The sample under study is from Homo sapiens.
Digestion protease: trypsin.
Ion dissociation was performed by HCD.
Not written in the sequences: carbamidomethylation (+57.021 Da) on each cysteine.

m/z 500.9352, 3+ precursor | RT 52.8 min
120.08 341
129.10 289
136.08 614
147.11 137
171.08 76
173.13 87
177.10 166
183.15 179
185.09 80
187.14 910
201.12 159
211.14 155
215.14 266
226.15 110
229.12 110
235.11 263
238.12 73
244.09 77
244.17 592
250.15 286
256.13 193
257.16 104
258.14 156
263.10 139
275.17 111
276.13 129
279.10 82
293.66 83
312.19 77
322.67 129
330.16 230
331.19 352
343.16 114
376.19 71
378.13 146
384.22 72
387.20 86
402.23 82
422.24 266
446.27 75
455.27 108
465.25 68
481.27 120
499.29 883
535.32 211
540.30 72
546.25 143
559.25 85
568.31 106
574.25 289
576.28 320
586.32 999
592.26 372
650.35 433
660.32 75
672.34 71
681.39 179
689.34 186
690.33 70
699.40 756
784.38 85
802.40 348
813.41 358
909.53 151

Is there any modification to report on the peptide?
No, nothing to report.

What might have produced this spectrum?
1. TLDFDPLLSPASPK (prob. 0.99)

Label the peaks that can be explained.
Imm-F = 120.08; y1-H2O = 129.10; y1 = 147.11; LS-CO internal = 173.13; PL-CO internal = 183.15; SP internal = 185.09; a2 = 187.14; LS internal = 201.12; PL internal = 211.14; b2 = 215.14; y2-H2O = 226.15; LD internal = 229.12; DF-CO internal = 235.11; SPA-H2O internal = 238.12; y2 = 244.17; y5++ = 250.15; SPA internal = 256.13; DF internal = 263.10; y6++ = 293.66; b3 = 330.16; y3 = 331.19; SPAS internal = 343.16; LDF internal = 376.19; DFD internal = 378.13; y4-H2O = 384.22; y4 = 402.23; y9-H2O++ = 446.27; y9++ = 455.27; y5-H2O = 481.27; y5 = 499.29; y6-H2O = 568.31; b5-H2O = 574.25; y6 = 586.32; b5 = 592.26; y7-H2O = 681.39; y7 = 699.40; b7-H2O = 784.38; b7 = 802.40; y9 = 909.53

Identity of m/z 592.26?
m/z: 592.26 | Ion: b5 | Description: the first 5 residues (TLDFD), charge 1+

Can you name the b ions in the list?
b2, b3, b5 and b7.

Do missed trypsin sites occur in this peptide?
No site was missed.

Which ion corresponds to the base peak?
m/z 586.32 corresponds to y6, i.e. the last 6 residues (SPASPK), charge 1+.